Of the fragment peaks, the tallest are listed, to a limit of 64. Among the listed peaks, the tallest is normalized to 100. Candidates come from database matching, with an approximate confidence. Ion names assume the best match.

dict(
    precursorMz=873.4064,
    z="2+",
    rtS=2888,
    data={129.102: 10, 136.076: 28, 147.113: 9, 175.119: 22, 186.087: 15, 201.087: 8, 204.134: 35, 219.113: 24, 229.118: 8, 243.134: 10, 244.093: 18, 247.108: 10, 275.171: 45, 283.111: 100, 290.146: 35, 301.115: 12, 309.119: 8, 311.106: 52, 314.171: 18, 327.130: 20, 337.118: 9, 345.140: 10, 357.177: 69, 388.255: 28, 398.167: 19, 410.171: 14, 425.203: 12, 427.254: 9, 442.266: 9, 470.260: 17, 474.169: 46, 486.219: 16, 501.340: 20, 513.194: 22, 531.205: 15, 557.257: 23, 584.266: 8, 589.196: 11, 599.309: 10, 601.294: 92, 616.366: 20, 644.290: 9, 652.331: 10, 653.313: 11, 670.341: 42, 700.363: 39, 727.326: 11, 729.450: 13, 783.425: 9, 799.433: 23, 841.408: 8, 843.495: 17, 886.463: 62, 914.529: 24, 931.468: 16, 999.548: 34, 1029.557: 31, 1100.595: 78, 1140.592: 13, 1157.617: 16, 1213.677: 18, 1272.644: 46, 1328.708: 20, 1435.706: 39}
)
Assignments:
147.113	y1 +K
204.134	y2 +G
275.171	y3 +A
388.255	y4 +L
501.340	y5 +L
616.366	y6 +D
729.450	y7 +L
843.495	y8 +N
914.529	y9 +A
1029.557	y10 +D
1157.617	y11 +Q
1272.644	y12 +D
1435.706	y13 +Y
311.106	b2 +M(+15.99)Y
474.169	b3 +Y
589.196	b4 +D
129.102	y1-18
1140.592	y11-17
247.108	b2-64
410.171	b3-64
283.111	a2
841.408	p-64^2+
301.115	internal DAN
136.076	immonium Y
Proposed sequence: M(+15.99)YYDQDANLDLLAGK (99%)
Mods: oxidation on M1
Elemental formula: C76H116N18O27S
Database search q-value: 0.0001
Protein's organism: Synechocystis sp.
Order not shown by the fragments: M1-Y2
Looks chimeric with: ETNADITLSVVPVDDR, 2+, precursor 872.44. Ions: y1 175.119, y2 290.146, b3 345.140, b5 531.205, y5 601.294, b6 644.290, y6 700.363, y7 799.433, y8 886.463, y9 999.548, y10 1100.595, y11 1213.677, y12 1328.708

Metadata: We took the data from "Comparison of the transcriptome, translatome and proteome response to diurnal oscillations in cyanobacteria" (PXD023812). Sample from Synechocystis sp. PCC 6803 substr. GT-I. Recorded for this sample: strain: PCC 6803 substrain GT-I; material: cells; medium: BG-11; setting: turbidostat photobioreactor, artificial day-night light regime, 7% CO2. Proteolytic enzyme: trypsin. Spectra from Q Exactive HF, fragmentation method HCD.